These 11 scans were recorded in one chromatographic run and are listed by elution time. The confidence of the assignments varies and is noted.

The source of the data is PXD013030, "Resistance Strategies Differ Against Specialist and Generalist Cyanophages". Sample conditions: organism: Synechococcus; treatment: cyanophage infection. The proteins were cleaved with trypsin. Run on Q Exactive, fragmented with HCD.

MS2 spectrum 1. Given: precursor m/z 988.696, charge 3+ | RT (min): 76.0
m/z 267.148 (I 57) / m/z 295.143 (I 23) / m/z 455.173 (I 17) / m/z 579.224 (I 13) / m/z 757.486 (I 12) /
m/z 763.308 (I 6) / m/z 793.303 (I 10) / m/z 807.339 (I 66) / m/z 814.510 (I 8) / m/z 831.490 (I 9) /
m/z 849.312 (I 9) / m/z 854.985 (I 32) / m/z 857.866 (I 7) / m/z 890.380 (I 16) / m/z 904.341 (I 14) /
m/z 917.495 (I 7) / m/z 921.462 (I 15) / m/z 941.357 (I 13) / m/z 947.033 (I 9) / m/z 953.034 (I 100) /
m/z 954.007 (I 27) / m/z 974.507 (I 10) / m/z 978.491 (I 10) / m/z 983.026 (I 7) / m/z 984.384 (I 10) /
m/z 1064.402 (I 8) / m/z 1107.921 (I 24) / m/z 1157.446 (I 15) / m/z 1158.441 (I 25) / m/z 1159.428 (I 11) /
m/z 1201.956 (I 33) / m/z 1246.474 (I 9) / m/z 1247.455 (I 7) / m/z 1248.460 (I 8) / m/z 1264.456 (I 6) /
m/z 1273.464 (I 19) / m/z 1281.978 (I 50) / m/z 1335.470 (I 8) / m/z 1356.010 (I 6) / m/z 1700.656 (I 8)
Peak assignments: a2 (267.148), b2 (295.143), b3 (455.173), y23-H2O^2 (1246.474), y24^2 (1335.470), b15 (1700.656), precursor-NH3^3 (983.026), y11 (1264.456)
Suggested sequence: FFC[+57.0215]STSC[+57.0215]STGHANNEP[+15.9949]C[+57.0215]HGEGSC[+57.0215]GC[+57.0215]K
Chance of being right: 15%
Next best: FFC[+57.0215]STSC[+57.0215]STGHANNEPC[+57.0215]H[+15.9949]GEGSC[+57.0215]GC[+57.0215]K 10%; FFC[+57.0215]STSC[+57.0215]STGH[+15.9949]ANNEPC[+57.0215]HGEGSC[+57.0215]GC[+57.0215]K 5%

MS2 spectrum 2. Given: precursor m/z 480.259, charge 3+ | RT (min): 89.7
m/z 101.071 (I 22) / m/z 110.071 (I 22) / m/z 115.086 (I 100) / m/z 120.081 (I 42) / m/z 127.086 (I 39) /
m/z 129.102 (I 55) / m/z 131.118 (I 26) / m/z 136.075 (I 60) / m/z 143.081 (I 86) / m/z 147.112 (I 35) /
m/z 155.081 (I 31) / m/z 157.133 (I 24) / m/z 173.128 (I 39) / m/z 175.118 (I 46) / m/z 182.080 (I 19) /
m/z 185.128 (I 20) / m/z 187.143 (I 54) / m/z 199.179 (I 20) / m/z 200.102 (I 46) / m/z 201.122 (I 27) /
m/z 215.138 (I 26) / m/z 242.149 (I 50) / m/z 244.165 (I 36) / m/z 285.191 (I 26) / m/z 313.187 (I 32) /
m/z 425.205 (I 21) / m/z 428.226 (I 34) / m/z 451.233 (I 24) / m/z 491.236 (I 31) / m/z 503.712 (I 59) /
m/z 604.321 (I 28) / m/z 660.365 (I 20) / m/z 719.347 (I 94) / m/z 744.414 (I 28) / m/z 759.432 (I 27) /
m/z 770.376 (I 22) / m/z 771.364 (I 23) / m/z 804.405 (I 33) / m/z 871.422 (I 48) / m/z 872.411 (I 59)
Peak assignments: a2 (115.086), b2 (143.081), y1-H2O (129.102), int(GAL) (242.149), y8 (871.422), int(AAG) (200.102), y2 (244.165), y1 (147.112), int(AGAL) (313.187), y12-H2O^2 (604.321), y7 (770.376), immonium Q (101.071)
Suggested sequence: AAAGALITNT[-18.0106]NSQPK
Chance of being right: 15%
Next best: AAAGALITNTNS[-18.0106]QPK 10%; AAAGALIT[-18.0106]NTNSQPK 10%

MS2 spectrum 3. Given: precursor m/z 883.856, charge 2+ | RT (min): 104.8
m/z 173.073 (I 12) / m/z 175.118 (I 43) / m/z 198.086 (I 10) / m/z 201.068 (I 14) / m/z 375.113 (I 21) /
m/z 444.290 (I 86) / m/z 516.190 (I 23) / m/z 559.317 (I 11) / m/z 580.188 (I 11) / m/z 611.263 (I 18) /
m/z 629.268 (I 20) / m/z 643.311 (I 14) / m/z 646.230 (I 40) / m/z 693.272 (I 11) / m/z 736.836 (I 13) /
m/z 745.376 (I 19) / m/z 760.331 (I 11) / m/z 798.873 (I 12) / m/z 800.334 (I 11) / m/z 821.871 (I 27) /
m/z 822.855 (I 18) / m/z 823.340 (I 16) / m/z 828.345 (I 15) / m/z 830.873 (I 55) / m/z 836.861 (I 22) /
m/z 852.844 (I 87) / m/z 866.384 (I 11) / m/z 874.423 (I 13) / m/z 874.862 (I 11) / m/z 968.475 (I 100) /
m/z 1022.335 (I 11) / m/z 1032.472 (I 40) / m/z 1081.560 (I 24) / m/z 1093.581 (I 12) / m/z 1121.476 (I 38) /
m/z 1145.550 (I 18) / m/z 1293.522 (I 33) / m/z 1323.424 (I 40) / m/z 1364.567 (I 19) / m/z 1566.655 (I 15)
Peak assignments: no assignments
Suggested sequence: unassigned

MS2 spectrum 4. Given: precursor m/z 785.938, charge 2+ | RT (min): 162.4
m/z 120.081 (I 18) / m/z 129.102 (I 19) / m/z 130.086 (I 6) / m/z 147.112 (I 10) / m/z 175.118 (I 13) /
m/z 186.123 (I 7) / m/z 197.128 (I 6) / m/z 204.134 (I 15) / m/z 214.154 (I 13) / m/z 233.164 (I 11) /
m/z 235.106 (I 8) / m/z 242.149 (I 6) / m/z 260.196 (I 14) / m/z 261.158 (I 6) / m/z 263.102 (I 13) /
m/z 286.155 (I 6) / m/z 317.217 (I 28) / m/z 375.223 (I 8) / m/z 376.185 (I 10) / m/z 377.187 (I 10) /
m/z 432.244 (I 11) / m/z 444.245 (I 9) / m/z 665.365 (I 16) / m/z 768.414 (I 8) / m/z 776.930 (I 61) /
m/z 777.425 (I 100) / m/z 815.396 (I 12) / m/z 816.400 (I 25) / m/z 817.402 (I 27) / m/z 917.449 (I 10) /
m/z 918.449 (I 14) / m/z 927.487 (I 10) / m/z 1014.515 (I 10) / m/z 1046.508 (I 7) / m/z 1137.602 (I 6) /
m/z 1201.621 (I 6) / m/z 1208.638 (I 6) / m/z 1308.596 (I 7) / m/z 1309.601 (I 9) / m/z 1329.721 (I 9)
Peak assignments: precursor-NH3^2 (777.425), precursor-H2O^2 (776.930), y1-H2O (129.102), y11^2 (665.365), y2 (260.196), a2 (214.154), y3 (432.244), y1 (147.112), y11 (1329.721), y10 (1201.621), b2 (242.149), y1-NH3 (130.086)
Suggested sequence: QIKDEGIELID[+57.0215]LK
Chance of being right: 10%
Next best: QIKDE[+57.0215]GIELIDLK 10%; QIKDEGIE[+57.0215]LIDLK 10%; QIKD[+57.0215]EGIELIDLK 10%

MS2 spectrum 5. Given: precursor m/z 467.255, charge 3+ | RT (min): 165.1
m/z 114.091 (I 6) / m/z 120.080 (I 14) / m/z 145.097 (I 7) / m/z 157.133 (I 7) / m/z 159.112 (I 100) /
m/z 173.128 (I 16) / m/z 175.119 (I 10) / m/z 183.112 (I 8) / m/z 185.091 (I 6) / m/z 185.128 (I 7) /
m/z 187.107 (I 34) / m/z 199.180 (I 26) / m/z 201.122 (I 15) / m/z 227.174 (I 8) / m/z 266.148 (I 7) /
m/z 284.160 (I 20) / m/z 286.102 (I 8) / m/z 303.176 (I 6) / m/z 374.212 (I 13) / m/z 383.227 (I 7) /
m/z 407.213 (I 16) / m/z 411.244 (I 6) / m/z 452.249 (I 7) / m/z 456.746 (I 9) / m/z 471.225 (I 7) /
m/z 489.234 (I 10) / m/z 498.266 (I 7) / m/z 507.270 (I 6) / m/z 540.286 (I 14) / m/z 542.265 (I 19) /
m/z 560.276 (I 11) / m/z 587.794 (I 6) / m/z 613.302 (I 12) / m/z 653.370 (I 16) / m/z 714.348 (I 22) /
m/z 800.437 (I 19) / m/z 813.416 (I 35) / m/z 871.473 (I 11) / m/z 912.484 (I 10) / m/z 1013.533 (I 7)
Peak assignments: a2 (159.112), y9 (813.416), b2 (187.107), y8 (714.348), y6 (542.265), int(VT-CO) (173.128), y9^2 (407.213), int(VT) (201.122), y4 (374.212), y7 (613.302), y10 (912.484), y1 (175.119), y10^2 (456.746), int(VT-H2O) (183.112), y11 (1013.533), y5 (471.225), y11-H2O^2 (498.266), y11^2 (507.270), y3 (303.176)
Suggested sequence: SVVTTVVTAAD[-18.0106]AAGR
Chance of being right: 85%
Bonds covered: 11 of 14

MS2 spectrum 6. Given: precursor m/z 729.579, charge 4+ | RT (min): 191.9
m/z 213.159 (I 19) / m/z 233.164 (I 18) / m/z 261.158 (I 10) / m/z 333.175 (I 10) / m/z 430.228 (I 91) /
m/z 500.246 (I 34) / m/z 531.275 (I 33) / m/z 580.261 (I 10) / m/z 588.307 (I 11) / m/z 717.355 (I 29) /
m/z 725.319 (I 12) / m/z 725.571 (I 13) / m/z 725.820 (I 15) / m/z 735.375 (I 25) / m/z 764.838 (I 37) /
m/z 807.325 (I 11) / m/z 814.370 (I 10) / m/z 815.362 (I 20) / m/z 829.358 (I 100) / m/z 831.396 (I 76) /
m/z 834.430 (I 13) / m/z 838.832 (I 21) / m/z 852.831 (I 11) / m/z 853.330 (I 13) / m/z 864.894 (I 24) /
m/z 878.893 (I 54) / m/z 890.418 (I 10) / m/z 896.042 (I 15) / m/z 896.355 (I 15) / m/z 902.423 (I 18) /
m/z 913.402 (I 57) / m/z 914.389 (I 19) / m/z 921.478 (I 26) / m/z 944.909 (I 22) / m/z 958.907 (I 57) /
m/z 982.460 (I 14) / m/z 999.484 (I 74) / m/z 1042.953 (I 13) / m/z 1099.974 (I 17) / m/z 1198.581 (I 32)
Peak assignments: y4 (430.228), y7 (831.396), y9 (999.484), y9^2 (500.246), y5 (531.275), y6 (717.355), b2 (213.159), precursor-NH3^4 13C2 (725.820), y9-NH3 (982.460), precursor-NH3^4 13C (725.571), precursor-NH3^4 (725.319), y10^2 (580.261), y7-NH3 (814.370), y3 (333.175)
Suggested sequence: VLQAFQYVQSNPDEVC[+57.0215]PANWTPGEK with a calcium ion in place of two protons (+37.947 Da); the site is not settled
Chance of being right: 40%

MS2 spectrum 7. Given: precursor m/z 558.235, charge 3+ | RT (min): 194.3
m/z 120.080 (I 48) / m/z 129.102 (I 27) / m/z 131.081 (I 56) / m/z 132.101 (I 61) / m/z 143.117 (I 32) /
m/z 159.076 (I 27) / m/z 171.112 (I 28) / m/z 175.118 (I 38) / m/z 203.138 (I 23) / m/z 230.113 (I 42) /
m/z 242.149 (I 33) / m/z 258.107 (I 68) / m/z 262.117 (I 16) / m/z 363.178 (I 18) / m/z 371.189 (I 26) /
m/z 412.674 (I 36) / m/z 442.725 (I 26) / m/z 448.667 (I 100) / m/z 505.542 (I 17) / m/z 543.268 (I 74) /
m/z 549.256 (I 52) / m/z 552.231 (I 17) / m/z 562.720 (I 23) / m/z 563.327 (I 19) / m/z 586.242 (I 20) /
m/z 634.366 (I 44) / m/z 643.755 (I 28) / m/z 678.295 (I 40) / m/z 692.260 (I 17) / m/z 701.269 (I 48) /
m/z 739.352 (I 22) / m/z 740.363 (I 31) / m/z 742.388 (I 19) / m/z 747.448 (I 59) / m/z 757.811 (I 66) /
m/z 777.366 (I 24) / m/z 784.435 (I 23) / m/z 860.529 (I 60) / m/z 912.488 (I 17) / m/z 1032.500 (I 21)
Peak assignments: y12^2 (757.811), a2 (131.081), y4 (549.256), y11^2 (701.269), y5 (678.295), y1 (175.118), y10^2 (643.755), b2 (159.076), y6 (777.366), y9^2 (586.242), y3 (363.178), precursor-H2O^3 (552.231), y11-H2O^2 (692.260), y12^3 (505.542)
Suggested sequence: SAIDDLQDVEWMGR plus a calcium ion in place of two protons (+37.947 Da), site not determined
Chance of being right: 90%

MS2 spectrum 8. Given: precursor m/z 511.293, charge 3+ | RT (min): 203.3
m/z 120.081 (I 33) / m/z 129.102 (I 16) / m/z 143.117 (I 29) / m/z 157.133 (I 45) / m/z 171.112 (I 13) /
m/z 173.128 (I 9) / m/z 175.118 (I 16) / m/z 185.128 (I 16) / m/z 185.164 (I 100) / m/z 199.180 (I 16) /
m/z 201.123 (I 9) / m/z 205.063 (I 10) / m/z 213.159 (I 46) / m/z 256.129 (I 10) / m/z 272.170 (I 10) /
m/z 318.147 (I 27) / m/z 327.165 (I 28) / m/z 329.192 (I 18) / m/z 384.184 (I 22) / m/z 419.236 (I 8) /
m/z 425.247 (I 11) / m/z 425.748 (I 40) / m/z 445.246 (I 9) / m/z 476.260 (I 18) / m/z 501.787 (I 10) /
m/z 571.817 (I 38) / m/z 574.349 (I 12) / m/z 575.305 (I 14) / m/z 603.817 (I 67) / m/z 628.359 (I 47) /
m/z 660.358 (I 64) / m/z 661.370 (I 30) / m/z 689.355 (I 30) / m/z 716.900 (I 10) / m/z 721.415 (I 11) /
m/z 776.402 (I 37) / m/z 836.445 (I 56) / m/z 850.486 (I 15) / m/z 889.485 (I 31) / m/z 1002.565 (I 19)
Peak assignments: a2 (185.164), y10^2 (603.817), y11^2 (660.358), y11-CH4SO^2 (628.359), b2 (213.159), y10-CH4SO^2 (571.817), y6 (776.402), immonium F (120.081), y7 (889.485), y5 (661.370), int(IG-CO) (143.117), int(IGM[+15.9949]) (318.147), y8 (1002.565), y3 (329.192), y4 (476.260), y1 (175.118), y9^2 (575.305), int(IG) (171.112), y12^2 (716.900), y2 (272.170), y8^2 (501.787), int(GM[+15.9949]) (205.063), y7^2 (445.246)
Suggested sequence: VLIGM[+15.9949]LLDK[+57.0215]FGPR
Chance of being right: 90%
Bonds covered: 12 of 12 | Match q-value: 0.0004

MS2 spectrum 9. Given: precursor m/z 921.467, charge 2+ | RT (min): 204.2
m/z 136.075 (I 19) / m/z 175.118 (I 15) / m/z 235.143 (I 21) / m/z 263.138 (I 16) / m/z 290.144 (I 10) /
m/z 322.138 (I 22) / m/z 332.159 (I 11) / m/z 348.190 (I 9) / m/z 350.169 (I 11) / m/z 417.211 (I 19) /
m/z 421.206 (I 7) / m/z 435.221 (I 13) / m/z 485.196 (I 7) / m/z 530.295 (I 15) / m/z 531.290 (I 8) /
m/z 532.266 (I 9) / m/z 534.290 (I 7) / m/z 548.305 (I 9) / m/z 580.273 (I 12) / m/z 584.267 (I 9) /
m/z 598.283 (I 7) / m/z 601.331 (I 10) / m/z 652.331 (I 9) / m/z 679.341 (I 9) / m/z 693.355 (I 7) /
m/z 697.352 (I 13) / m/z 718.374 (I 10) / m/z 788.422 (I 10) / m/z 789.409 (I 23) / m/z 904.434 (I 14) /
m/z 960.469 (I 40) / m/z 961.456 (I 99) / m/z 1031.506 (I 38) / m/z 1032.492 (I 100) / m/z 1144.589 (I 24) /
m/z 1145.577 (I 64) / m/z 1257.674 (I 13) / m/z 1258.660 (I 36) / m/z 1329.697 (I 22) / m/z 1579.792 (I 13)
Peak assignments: y10 (1032.492), y9 (961.456), y11 (1145.577), y12 (1258.660), y7 (789.409), y13 (1329.697), int(SYA) (322.138), a2 (235.143), immonium Y (136.075), b2 (263.138), y1 (175.118), y8 (904.434), b6 (697.352), int(SYAL) (435.221), y15 (1579.792), b3 (350.169), b3-H2O (332.159), y2 (290.144), y6 (718.374), b5 (584.267), y4 (532.266), int(YAL) (348.190), b6-H2O (679.341), int(VSYA) (421.206)
Suggested sequence: YVSYALLAGDASVLQ[+0.9840]DR
Chance of being right: 90%
Bonds covered: 13 of 16 | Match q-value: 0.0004

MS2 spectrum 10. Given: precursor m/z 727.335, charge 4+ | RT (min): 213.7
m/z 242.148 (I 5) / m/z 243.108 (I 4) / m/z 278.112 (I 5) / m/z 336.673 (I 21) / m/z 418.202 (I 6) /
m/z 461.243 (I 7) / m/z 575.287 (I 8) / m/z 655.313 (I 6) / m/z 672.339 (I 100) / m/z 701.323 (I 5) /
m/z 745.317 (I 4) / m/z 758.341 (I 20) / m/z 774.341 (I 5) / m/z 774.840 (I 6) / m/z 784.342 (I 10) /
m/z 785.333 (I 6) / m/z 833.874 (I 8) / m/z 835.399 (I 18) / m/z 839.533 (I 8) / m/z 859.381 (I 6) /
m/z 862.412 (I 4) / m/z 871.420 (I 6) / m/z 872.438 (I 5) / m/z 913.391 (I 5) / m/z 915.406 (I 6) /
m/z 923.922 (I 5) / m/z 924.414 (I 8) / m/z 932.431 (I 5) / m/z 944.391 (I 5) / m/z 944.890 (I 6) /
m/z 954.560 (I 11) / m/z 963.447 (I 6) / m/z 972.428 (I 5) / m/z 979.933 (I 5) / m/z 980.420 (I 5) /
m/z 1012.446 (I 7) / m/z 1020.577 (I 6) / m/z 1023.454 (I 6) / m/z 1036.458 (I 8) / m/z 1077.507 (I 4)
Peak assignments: y7 (672.339), y7^2 (336.673), y8 (835.399), y6 (575.287), y5 (461.243), b9-NH3 (915.406), y19^2 (1023.454), y7-NH3 (655.313), y16^2 (859.381), y8^2 (418.202), y14^2 13C (774.840), y9 (963.447), y17^2 (923.922), b3 (242.148), b9 (932.431), y14^2 (774.341), int(NY) (278.112), int(NQ) (243.108), b7-NH3 (745.317), y10 (1077.507)
Suggested sequence: LAGNYDQVAQEAVDAVYNQYPNGATGR with a sodium ion in place of a proton (+21.982 Da) (unlocalised)
Chance of being right: 40%

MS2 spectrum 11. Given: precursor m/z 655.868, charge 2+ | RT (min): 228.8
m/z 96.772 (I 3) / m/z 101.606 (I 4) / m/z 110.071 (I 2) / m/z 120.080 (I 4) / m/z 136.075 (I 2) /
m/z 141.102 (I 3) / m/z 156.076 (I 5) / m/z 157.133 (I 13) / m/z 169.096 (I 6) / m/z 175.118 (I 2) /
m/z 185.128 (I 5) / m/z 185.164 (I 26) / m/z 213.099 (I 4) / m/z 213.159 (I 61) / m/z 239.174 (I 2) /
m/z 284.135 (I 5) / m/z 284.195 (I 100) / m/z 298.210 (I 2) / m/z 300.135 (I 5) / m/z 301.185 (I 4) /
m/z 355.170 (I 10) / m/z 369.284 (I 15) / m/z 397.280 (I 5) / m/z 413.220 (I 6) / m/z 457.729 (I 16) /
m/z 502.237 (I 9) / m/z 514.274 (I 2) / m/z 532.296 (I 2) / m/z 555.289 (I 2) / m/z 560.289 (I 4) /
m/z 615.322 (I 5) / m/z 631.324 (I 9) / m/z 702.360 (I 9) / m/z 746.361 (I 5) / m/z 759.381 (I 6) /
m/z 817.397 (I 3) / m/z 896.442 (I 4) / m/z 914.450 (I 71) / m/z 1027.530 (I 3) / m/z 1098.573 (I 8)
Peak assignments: b3 (284.195), y9 (914.450), b2 (213.159), a2 (185.164), y9^2 (457.729), a4 (369.284), int(LA-CO) (157.133), y4 (355.170), y5 (502.237), int(PAMLFA) (631.324), y11 (1098.573), int(PA) (169.096), int(IPAM) (413.220), y6 (615.322), y7 (746.361), y3 (284.135), int(LA) (185.128), b4 (397.280), y1 (156.076), int(PAM) (300.135), int(PAMLF) (560.289), immonium F (120.080), y2 (213.099), y8 (817.397), y10 (1027.530), int(PA-CO) (141.102), int(LAI) (298.210), y10^2 (514.274), immonium H (110.071)
Suggested sequence: VLAIPAMLFAAGH
Chance of being right: 99%
Bonds covered: 11 of 12 | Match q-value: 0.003